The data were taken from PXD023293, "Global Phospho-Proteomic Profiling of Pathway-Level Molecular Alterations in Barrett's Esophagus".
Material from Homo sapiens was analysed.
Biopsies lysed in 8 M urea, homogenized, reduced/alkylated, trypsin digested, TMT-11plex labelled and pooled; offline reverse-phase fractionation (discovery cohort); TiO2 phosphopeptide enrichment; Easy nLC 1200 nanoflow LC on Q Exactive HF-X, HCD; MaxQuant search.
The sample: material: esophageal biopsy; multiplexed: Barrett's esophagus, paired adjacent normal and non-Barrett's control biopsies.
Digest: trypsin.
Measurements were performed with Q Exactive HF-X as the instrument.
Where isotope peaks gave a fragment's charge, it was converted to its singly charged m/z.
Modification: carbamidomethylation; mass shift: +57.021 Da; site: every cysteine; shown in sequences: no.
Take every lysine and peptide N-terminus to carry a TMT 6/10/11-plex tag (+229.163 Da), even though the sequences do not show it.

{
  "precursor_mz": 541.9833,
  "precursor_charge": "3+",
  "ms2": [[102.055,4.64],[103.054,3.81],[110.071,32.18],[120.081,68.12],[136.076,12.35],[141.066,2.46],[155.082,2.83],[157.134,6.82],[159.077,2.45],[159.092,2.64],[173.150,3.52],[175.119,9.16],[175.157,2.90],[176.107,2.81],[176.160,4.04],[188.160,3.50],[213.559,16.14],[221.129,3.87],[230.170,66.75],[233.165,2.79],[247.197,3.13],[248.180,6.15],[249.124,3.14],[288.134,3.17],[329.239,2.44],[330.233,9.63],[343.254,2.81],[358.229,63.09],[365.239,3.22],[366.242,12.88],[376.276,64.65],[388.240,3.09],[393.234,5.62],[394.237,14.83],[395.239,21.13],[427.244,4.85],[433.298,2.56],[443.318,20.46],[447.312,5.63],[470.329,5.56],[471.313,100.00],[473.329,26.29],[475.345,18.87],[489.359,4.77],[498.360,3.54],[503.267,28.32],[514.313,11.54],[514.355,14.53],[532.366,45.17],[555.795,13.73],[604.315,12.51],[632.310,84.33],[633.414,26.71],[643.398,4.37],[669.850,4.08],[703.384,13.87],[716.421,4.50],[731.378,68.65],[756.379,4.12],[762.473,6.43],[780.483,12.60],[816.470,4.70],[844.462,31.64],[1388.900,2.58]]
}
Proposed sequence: SADEVLFTGVK [firm]
Theoretical neutral mass: 1622.9285 Da
Precursor error: -0.3 ppm
Share of listed intensity explained: 55%
Species: Homo sapiens
What each peak is:
- immonium E, 102.055
- immonium F, 120.081
- internal-TG-H2O, 141.066
- internal-TG, 159.077
- internal-FT-CO, 221.129
- cleaved tag, 230.170
- internal-FT, 249.124
- y1, 376.276
- b2, 388.240
- y2, 475.345
- b3, 503.267
- y3-H2O, 514.355
- y3, 532.366
- a4, 604.315
- b4, 632.310
- y4, 633.414
- a5, 703.384
- b5, 731.378
- y5-H2O, 762.473
- y5, 780.483
- a6, 816.470
- b6, 844.462